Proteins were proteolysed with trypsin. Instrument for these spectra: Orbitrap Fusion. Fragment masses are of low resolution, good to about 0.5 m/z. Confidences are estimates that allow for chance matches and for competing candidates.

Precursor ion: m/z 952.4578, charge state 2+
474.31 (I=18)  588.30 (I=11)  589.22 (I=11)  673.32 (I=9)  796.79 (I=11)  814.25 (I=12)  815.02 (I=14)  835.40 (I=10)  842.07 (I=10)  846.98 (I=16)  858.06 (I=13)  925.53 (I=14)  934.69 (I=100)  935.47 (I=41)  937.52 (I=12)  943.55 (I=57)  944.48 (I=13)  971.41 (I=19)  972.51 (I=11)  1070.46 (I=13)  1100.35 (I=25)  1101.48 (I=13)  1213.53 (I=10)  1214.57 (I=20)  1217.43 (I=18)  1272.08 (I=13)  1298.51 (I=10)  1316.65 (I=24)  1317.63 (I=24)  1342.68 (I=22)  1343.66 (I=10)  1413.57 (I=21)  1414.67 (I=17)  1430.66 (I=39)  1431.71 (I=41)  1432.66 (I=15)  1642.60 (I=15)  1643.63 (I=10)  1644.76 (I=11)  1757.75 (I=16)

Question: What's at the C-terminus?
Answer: Lysine [K].

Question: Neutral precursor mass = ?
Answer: 1902.901 Da, from (m/z − 1.00728) × 2.

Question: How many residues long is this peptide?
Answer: Length: 16 residues.

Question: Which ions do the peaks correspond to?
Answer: 474.31 -> y4; 588.30 -> y5; 673.32 -> b6-H2O; 943.55 -> precursor-H2O 2+; 971.41 -> y8; 972.51 -> y8 isotope; 1070.46 -> b9; 1100.35 -> y9; 1101.48 -> y9 isotope; 1213.53 -> y10; 1217.43 -> b10; 1298.51 -> b11-H2O; 1316.65 -> b11; 1317.63 -> b11 isotope; 1342.68 -> y11; 1343.66 -> y11 isotope; 1413.57 -> y12; 1414.67 -> y12 isotope; 1430.66 -> b12; 1431.71 -> b12 isotope; 1642.60 -> b14; 1643.63 -> b14 isotope; 1757.75 -> b15

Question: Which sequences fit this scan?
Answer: EFTLAEIEHFVNPDDK, near certain, 99%

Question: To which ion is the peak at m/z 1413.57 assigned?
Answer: m/z 1413.57 represents y12, namely the last 12 residues (AEIEHFVNPDDK), charge 1+.

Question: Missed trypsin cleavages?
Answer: There are none.

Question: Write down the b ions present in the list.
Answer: b9, b10, b11, b12, b14 and b15.

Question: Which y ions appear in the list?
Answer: y4, y5, y8, y9, y10, y11 and y12.